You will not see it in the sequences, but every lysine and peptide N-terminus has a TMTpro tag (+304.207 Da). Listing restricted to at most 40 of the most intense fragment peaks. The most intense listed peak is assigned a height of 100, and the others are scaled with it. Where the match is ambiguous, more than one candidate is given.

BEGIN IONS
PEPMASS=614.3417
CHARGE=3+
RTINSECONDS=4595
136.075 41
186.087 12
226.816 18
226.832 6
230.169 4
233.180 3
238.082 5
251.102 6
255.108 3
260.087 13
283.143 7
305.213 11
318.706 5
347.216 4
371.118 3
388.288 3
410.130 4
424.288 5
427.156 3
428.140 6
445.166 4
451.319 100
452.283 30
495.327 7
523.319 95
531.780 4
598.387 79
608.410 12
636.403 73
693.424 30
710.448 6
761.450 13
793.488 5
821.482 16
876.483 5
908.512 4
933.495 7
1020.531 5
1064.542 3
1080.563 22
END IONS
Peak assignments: 451.319 y1+ +K, 598.387 y2+ +F, 761.450 y3+ +Y, 876.483 y4+ +D, 933.495 y5+ +G, 1020.531 y6+ +S, 452.283 b1+ +F, 523.319 b2+ +A, 636.403 b3+ +I, 693.424 b4+ +G, 821.482 b5+ +Q, 908.512 b6+ +S, 1080.563 b8+ +GD, 424.288 a1+, 495.327 a2+, 608.410 a3+, 793.488 a5+, 186.087 int GQ, 260.087 int SGD, 136.075 Y immonium, 305.213 whole tag
Interpretation: FAIGQSGDYFK - 0.99
Modified residues: only the fixed ones
Formula: C74[13C]14H131N15[15N]4O23
Calculated mass: 1840.0016 Da
Bonds covered: 10 of 10
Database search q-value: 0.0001
Protein: Uncharacterized protein (Bd2587, Q6MK27)
Protein positions: 137-147
Species: Bdellovibrio bacteriovorus
Observed mass: 1840.003 Da
Order not fixed by the main ion series: none

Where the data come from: Sampled organism(s): Bdellovibrio bacteriovorus HD100. Recorded for this sample: strain: HD100 and K-12 MG1655; material: cell pellet; genotype: wild type; medium: Ca/HEPES buffer. The enzyme used for digestion was trypsin. Instrument for these spectra: Orbitrap Fusion Lumos.